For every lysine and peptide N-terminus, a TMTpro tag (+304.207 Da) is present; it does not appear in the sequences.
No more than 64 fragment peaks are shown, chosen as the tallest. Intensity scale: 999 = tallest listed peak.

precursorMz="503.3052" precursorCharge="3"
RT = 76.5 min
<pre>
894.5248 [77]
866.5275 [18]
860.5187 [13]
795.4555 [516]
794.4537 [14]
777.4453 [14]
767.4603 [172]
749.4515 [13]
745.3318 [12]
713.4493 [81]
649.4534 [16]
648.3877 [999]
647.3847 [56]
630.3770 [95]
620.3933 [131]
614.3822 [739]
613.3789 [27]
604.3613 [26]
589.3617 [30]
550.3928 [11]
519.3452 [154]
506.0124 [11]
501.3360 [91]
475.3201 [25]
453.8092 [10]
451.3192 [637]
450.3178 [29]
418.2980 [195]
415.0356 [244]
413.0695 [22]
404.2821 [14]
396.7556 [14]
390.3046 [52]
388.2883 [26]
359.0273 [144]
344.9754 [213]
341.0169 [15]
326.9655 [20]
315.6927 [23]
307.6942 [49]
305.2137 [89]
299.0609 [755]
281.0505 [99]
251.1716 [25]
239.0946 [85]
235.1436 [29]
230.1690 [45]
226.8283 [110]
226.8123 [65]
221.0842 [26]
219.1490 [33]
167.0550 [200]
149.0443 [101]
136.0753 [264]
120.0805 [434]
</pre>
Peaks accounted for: imm(F) 120.0805 | imm(Y) 136.0753 | cleaved tag 305.2137 | y2^2 307.6942 | a1 390.3046 | b1 418.2980 | y1 451.3192 | b2-18 501.3360 | b2 519.3452 | y2 614.3822 | a3 620.3933 | b3-18 630.3770 | b3 648.3877 | y3 713.4493 | a4 767.4603 | b4-18 777.4453 | b4 795.4555 | y4 860.5187 | a5 866.5275 | b5 894.5248
Best candidate: LTEFVYK
Assignment confidence: 0.99
Close rivals: none
Molecular formula: C60[13C]14H116N10[15N]4O18 | Theoretical neutral mass: 1506.8943 Da | Cleavages seen: 6 of 6 | Measured neutral mass: 1506.894 Da | Order not shown by the fragments: none

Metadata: The enzyme used for digestion was trypsin. The experiment used Orbitrap Fusion Lumos as its mass spectrometer.